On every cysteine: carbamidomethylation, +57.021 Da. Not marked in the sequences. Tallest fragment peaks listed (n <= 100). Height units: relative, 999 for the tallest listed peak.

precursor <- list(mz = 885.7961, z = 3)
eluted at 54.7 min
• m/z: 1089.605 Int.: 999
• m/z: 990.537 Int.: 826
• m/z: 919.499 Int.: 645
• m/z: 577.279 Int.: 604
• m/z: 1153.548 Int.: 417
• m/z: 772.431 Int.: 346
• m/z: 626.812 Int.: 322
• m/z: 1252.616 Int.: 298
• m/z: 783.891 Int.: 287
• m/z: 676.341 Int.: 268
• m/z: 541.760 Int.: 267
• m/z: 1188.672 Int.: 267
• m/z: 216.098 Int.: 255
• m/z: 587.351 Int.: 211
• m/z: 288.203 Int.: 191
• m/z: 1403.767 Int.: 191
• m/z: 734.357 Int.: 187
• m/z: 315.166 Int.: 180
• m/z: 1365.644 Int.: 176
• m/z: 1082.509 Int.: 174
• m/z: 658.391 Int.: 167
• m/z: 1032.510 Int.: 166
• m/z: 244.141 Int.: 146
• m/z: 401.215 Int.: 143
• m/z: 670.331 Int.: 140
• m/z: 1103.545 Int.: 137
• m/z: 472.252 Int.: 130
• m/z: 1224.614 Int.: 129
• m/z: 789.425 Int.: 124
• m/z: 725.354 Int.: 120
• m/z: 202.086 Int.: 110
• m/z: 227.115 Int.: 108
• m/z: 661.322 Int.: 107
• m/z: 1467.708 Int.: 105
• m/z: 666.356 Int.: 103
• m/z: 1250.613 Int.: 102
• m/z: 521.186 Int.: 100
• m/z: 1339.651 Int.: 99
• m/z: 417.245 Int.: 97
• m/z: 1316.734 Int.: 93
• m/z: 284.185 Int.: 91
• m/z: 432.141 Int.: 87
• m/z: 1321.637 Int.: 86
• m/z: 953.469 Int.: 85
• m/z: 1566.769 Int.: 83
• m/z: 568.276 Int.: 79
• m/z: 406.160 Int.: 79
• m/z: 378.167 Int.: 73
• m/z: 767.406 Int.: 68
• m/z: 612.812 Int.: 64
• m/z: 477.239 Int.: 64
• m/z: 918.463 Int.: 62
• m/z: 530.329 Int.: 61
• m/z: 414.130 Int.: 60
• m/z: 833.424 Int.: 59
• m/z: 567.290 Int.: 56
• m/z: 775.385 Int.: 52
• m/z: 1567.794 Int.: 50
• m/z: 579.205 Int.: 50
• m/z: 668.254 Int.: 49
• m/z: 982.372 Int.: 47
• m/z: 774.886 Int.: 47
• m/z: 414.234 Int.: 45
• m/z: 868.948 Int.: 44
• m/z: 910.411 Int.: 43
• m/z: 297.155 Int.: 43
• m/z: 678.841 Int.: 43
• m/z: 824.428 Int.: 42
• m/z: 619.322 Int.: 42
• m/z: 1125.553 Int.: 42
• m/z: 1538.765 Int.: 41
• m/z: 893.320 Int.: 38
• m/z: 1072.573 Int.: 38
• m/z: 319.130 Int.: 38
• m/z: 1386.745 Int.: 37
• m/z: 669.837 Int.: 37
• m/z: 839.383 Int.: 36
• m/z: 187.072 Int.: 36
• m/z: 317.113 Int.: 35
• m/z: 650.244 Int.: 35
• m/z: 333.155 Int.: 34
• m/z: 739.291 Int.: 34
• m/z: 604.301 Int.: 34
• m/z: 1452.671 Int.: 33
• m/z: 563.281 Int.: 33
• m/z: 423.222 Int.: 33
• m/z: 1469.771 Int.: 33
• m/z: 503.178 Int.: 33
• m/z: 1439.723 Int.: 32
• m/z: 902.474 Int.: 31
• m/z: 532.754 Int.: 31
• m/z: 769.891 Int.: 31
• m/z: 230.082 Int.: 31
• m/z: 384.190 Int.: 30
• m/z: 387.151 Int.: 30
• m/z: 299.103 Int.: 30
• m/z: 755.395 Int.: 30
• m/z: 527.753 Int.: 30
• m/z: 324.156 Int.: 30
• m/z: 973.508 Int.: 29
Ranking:
1. SRPPEVTGEEAVSQVVAFNAGLELR (prob. 0.99)
Modifications: none; Chemical formula: C115H187N33O39; Monoisotopic mass: 2654.3664 Da; Mass error: +0.0 ppm; Intensity explained: 76%; Bonds covered: 20 of 24; Protein match: DUF481 domain-containing protein (MXAN_6090, Q1CZE8); Protein's organism: Myxococcus xanthus; Observed mass: 2654.366 Da; Order not shown by the fragments: S1-R2, P3-E5, L24-R25
Annotated peaks:
mz,ion
1089.605,y10
990.537,y9
919.499,y8
577.279,b11(2+)
1153.548,b11
772.431,y7
626.812,b12(2+)
1252.616,b12
783.891,b15(2+)
541.760,b10(2+)
1188.672,y11
216.098,int(SQ)
587.351,y5
288.203,y2
1403.767,y13
734.357,b14(2+)
315.166,int(VSQ)
1082.509,b10
658.391,y6
244.141,b2
670.331,b13(2+)
1224.614,a12
725.354,b14-H2O(2+)
227.115,b2-NH3
661.322,b13-H2O(2+)
1467.708,b14
666.356,b6
1339.651,b13
417.245,y3
1316.734,y12
1321.637,b13-H2O
953.469,b9
1566.769,b15
568.276,b11-H2O(2+)
767.406,b7
477.239,b9(2+)
530.329,y4
833.424,b16(2+)
567.290,b5
775.385,b15-NH3(2+)
774.886,b15-H2O(2+)
414.234,int(VSQV)
868.948,b17(2+)
297.155,int(VSQ-H2O)
824.428,b8
1125.553,a11
1072.573,y10-NH3
1386.745,y13-NH3
187.072,int(GE)
333.155,int(AFN)
423.222,int(PPEV)
902.474,y8-NH3
532.754,b10-H2O(2+)
387.151,int(GEEA)
324.156,int(PPE)
973.508,y9-NH3

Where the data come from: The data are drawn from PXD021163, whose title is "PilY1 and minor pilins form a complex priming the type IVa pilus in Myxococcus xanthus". This sample is of Myxococcus xanthus DK 1622 origin. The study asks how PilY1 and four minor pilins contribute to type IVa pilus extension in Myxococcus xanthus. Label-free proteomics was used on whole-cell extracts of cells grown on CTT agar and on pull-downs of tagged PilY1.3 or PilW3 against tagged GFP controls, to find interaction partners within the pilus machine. Conditions of this sample: strain: DK1622 derivative. The enzyme used for digestion was trypsin. Measured on Q Exactive.